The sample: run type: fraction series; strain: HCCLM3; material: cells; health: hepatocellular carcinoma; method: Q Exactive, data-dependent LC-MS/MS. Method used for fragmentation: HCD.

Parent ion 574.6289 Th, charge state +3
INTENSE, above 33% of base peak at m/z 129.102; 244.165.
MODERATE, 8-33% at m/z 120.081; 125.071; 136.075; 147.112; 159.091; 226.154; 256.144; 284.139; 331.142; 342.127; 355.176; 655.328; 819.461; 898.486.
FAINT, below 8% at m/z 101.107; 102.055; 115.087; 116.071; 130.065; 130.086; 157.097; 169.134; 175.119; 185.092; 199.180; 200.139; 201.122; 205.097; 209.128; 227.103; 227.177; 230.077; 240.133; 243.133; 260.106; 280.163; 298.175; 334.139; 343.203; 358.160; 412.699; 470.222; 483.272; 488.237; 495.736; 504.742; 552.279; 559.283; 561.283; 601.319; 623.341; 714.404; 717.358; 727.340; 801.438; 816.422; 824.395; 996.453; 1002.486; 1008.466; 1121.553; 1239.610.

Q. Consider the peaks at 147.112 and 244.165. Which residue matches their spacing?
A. Measured gap 97.053 versus residue mass 97.053: a match to proline (P).

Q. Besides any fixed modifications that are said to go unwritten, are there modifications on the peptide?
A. No, there is none to report.

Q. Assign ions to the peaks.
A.
imm(K)	101.107
imm(E)	102.055
y1-H2O+	129.102
y1-NH3+	130.086
y1+	147.112
internal PS-CO	157.097
imm(W)	159.091
internal PS	185.092
internal LL-CO	199.180
internal AK	200.139
internal SL	201.122
y2-H2O+	226.154
internal PE	227.103
internal LL	227.177
internal LE	243.133
y2+	244.165
a2+	256.144
internal PSL-H2O	280.163
b2+	284.139
internal PSL	298.175
internal PED	342.127
b3+	355.176
internal LED	358.160
b7++	412.699
y4-H2O+	470.222
b4+	483.272
y4+	488.237
b9-H2O++	495.736
b9++	504.742
b10-H2O++	552.279
b10++	561.283
y5+	601.319
internal PSLLED	655.328
y6+	714.404
y7+	801.438
b7+	824.395
y8+	898.486
b9+	1008.466
b10+	1121.553
y11+	1239.610

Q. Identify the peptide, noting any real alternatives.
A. PWAKPEDPSLLEDPK, probability 99%

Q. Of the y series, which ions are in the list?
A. y1, y2, y4, y5, y6, y7, y8 and y11.

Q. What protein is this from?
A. Aldo-keto reductase family 1 member B10 (AKR1B10, O60218), residues 219 to 233 (shared; other genes: 1).

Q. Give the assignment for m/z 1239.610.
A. Peak m/z 1239.610 -> y11+: the last 11 residues (PEDPSLLEDPK), charge 1+.